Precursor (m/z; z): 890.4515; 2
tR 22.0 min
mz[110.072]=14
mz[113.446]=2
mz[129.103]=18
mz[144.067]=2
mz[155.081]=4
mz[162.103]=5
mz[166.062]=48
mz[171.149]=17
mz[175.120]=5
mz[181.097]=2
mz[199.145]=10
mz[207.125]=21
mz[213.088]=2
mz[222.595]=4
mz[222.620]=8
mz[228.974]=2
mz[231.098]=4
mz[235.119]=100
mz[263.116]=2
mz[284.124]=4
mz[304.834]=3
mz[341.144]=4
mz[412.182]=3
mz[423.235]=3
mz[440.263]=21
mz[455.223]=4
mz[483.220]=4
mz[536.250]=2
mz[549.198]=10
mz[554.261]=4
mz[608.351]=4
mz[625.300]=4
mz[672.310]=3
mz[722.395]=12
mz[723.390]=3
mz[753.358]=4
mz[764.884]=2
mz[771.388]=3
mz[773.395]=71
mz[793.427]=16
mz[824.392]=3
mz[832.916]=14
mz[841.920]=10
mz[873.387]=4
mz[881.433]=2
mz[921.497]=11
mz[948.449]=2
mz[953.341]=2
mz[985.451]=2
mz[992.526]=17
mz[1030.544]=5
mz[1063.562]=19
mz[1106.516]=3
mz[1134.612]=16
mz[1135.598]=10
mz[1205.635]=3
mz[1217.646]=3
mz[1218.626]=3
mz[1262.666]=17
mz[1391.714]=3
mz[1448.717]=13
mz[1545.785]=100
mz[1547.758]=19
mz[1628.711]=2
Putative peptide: PHPGEGAAAAQAGGPAPPAR - 0.99
Modified residues: none; Chemical formula: C76H118N26O24; Precursor error: +4.1 ppm; Source protein: Coatomer subunit zeta-2 (COPZ2, Q9P299); Neutral mass: 1778.888 Da; Order not fixed by the main ion series: P15-A16, P17-A19
Annotation: imm. H at 110.072, int(PG) at 155.081, y1 at 175.120, a2 at 207.125, b2 at 235.119, int(PGE) at 284.124, int(PGEG) at 341.144, int(PGEGA) at 412.182, y4-NH3 at 423.235, y4 at 440.263, int(PGEGAA) at 483.220, y6 at 608.351, y8 at 722.395, y18-NH3^2+ at 764.884, y18^2+ at 773.395, y9 at 793.427, y19-H2O^2+ at 832.916, y19^2+ at 841.920, parent-H2O^2+ at 881.433, y10 at 921.497, y11 at 992.526, y12 at 1063.562, y13 at 1134.612, y14 at 1205.635, y15 at 1262.666, y16 at 1391.714, y17 at 1448.717, y18 at 1545.785

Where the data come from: The origin of the sample is Homo sapiens. Sample details: material: liver tissue; method: LC-MS/MS, Q Exactive HF. The peptides come from proteins digested with trypsin. Fragment ions were generated by HCD.